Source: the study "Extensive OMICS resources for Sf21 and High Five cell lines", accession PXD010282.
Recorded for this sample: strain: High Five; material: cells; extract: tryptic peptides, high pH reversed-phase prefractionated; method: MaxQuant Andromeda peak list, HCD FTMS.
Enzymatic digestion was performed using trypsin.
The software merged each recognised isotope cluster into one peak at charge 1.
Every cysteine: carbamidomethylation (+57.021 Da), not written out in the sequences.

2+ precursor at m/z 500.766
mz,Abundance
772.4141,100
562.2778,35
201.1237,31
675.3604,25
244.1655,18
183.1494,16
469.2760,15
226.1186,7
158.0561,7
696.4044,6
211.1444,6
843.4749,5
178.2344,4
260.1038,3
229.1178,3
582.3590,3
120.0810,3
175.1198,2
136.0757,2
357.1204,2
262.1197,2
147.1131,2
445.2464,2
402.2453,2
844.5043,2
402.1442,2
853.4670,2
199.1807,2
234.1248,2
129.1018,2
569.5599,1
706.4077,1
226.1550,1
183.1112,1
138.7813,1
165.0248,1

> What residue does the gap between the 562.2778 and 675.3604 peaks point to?
The interval measures 113.0826 and matches leucine or isoleucine (L/I), residue mass 113.0841.

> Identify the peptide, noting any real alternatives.
DLPICNIR
Confidence in the match: 0.98

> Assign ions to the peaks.
y6 at 772.4141; y4 at 562.2778; a2 at 201.1237; y5 at 675.3604; internal-LP-CO at 183.1494; internal-LP at 211.1444; b2 at 229.1178; y1 at 175.1198; y3 at 402.2453

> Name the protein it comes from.
28S ribosomal protein S11, mitochondrial (LOC113496670, A0A7E5VTU0, Trichoplusia ni), residues 79 to 86.

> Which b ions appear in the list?
b2.

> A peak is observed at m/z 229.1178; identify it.
m/z 229.1178 is assigned as b2, that is, the first 2 residues (DL), charge 1+.

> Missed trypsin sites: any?
Count: 0.